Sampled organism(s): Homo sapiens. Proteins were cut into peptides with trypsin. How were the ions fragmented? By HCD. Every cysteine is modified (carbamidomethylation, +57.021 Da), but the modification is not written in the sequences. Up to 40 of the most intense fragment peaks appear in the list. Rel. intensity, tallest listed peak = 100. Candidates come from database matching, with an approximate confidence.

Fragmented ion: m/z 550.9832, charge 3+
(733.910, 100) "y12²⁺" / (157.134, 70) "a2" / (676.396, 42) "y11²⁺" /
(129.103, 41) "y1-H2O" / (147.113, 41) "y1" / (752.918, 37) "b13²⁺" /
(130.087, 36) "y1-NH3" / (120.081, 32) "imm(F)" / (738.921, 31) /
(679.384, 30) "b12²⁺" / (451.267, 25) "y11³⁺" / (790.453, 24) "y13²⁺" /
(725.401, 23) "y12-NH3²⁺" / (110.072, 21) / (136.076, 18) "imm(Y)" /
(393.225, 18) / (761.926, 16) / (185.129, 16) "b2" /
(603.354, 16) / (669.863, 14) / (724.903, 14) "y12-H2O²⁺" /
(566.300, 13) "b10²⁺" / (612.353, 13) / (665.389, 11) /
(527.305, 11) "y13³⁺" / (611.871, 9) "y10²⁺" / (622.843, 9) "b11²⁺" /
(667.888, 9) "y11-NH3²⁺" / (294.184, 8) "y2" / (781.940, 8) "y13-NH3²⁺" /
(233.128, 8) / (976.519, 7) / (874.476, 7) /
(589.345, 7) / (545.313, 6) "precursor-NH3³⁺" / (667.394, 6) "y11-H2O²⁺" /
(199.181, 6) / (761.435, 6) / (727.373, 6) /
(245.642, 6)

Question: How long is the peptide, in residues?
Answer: Residues: 14.

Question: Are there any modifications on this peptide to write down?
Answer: Nope.

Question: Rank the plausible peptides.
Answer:
#1 ALDERVGYARILFK (confidence 99%)